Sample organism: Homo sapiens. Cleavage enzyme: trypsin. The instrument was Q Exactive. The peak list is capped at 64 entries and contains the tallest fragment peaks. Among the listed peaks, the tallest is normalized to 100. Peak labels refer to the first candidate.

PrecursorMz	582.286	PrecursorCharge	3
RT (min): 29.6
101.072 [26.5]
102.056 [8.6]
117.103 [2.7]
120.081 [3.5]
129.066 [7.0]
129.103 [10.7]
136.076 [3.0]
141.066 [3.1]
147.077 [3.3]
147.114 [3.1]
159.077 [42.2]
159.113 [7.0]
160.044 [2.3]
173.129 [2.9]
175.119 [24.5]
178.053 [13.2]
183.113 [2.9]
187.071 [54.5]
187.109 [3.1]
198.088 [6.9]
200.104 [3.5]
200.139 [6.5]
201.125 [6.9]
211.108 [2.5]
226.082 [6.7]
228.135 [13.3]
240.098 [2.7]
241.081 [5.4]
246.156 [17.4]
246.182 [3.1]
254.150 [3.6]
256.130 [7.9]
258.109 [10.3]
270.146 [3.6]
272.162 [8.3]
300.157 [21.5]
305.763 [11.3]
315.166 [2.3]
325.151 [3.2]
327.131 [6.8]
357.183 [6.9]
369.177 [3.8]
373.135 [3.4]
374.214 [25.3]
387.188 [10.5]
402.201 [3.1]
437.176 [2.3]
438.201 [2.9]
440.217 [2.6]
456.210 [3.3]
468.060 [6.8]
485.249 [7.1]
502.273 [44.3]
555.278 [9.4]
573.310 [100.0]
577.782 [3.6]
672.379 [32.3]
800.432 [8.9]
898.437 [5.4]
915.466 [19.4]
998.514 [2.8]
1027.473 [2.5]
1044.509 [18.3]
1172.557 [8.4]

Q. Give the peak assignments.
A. y1 (175.12), y2 (246.16), y3 (374.21), y4 (502.27), y5 (573.31), y6 (672.38), y7 (800.43), y8 (915.47), y9 (1044.51), b2 (187.07), b3 (300.16), b4 (387.19), y4-NH3 (485.25), y8-NH3 (898.44), y9-NH3 (1027.47), y10-H2O 2+ (577.78), b4-H2O (369.18), b5-H2O (456.21), b6-H2O (555.28), a2 (159.08), a3 (272.16), internal SV-CO (159.11), internal LS-CO (173.13), internal LS-H2O (183.11), internal SV (187.11), internal AQ (200.10), internal VQ-CO (200.14), internal LS (201.13), internal VQ (228.14), internal QE-H2O (240.10), internal QE (258.11), internal SVQ (315.17), internal QES(fo) (373.14), internal SSVQ (402.20), imm. Q (101.07), imm. E (102.06)

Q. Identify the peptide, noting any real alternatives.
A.
#1 DALSSVQES(fo)QVAQQAR (90%)

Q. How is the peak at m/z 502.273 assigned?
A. The peak at m/z 502.273 is the ion y4, which here means the last 4 residues (QQAR), charge 1+.

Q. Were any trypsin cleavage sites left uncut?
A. The peptide contains none.